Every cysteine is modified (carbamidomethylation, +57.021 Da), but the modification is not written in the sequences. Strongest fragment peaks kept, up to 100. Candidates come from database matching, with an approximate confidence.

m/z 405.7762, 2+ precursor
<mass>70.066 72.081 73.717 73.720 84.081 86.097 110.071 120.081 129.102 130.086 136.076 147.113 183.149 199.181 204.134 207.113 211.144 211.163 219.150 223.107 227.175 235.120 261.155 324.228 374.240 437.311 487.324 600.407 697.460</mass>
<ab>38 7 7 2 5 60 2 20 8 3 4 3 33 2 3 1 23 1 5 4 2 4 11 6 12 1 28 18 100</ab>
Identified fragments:
- 147.113: y1 +K
- 204.134: y2 +G
- 261.155: y3 +G
- 374.240: y4 +L
- 487.324: y5 +I
- 600.407: y6 +I
- 697.460: y7 +P
- 211.144: b2 +LP
- 324.228: b3 +I
- 437.311: b4 +I
- 129.102: y1-H2O
- 130.086: y1-NH3
- 183.149: a2
- 199.181: int II-CO
- 227.175: int II
- 70.066: Imm-P
- 84.081: Imm-K-NH3
- 86.097: Imm-L/I
Likeliest peptide: LPIILGGK
Confidence: almost certain, 99%
PTMs: none; Chemical formula: C39H71N9O9; Calculated mass: 809.5375 Da; Error: +0.5 ppm; Matched intensity: 87%; Cleavages seen: 7 of 7; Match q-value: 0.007; Taxon: Nematostella vectensis

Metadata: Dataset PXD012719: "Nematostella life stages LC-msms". The sample analysed here came from Nematostella vectensis. Digestion was done with trypsin. Spectra were acquired on Q Exactive. Note that fragments of known charge are reported as if singly charged.